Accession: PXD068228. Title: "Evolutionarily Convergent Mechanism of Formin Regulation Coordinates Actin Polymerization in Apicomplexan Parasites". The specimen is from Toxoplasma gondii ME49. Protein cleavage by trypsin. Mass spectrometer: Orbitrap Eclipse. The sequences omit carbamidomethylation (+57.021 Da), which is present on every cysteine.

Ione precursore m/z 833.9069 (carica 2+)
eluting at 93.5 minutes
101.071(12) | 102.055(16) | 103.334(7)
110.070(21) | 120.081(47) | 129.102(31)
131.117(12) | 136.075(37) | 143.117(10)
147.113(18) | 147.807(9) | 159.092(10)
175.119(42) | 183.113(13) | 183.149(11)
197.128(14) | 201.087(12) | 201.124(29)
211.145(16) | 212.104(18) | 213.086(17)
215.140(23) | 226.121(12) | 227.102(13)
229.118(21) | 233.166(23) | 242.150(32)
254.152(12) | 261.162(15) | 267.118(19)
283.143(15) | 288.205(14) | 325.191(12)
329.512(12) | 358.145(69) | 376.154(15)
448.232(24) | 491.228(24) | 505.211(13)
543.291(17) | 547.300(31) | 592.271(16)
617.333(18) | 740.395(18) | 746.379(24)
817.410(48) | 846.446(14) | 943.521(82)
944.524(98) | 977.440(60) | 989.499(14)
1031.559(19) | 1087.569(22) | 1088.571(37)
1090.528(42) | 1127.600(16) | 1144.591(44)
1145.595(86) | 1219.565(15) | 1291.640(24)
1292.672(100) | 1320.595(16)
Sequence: EVM(ox)FGGSPWIVLCR (prob. 99%)
Modified residues: oxidation on M3
Formula: C75H115N19O20S2
Calculated mass: 1665.8007 Da
Intensity explained: 36%
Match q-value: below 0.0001
Protein's organism: Toxoplasma gondii
Neutral mass: 1665.799 Da
Peak labels:
m/z 102.055: a1
m/z 120.081: immonium F
m/z 159.092: immonium W
m/z 175.119: y1
m/z 201.124: a2
m/z 229.118: b2
m/z 358.145: b3-H2O
m/z 376.154: b3
m/z 448.232: y3
m/z 505.211: b4-H2O
m/z 547.300: y4
m/z 943.521: y7
m/z 944.524: y7+i
m/z 1087.569: y9
m/z 1144.591: y10
m/z 1219.565: b11